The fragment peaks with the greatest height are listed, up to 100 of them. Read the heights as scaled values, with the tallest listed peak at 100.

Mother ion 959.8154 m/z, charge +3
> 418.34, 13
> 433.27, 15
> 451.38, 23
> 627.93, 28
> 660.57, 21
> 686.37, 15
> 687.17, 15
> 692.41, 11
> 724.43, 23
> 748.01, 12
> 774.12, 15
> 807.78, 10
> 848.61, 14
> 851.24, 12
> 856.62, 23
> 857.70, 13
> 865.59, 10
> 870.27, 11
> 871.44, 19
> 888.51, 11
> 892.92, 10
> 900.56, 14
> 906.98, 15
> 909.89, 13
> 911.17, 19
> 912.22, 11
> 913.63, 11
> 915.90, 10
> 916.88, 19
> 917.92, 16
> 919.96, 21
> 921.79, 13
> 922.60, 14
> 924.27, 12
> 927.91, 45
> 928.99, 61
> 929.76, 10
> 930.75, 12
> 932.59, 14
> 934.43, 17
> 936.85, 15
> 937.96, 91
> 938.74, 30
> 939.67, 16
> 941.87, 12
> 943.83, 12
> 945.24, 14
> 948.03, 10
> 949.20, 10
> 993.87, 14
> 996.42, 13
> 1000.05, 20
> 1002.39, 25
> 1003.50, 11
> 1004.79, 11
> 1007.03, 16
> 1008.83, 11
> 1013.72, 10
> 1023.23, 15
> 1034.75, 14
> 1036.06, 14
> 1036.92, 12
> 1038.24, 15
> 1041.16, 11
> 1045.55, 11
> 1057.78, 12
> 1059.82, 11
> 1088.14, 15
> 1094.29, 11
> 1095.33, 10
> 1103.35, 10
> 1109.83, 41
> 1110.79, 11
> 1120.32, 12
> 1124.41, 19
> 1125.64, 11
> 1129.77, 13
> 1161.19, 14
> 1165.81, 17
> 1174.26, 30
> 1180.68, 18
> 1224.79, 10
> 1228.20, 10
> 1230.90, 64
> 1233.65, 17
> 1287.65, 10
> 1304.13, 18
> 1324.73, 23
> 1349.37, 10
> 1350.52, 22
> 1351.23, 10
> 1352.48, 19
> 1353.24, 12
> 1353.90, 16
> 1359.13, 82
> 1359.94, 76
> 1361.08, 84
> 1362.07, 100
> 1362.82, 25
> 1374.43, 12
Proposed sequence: [TMTpro]-LLEFSSAQGQEELFEYC[Carbamidomethyl]NRPR
P(correct): 99%
PTMs: a TMTpro tag on the N-terminus and carbamidomethylation on C17
Molecular formula: C120[13C]7H194N32[15N]2O40S
Monoisotopic mass: 2876.4088 Da
Source protein: NADPH-dependent diflavin oxidoreductase 1 (NDOR1, Q9UHB4)
Residues: 330-350
Species: Homo sapiens
Labelled peaks: 418.34 b1; 660.57 b3; 692.41 y10++; 748.01 b11++ or y11-H2O++; 865.59 y6; 913.63 y14++; 1007.03 b15++; 1036.06 y17++; 1109.83 y18++; 1174.26 y19++; 1180.68 b8; 1230.90 y20++; 1352.48 b20++

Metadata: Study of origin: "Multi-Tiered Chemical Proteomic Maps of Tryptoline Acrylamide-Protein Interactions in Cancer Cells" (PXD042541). Sample origin: Homo sapiens. The sample: strain: Ramos; material: cells. The protease used was trypsin. Method used for fragmentation: CID. The fragment scans are low resolution (about ±0.5 m/z).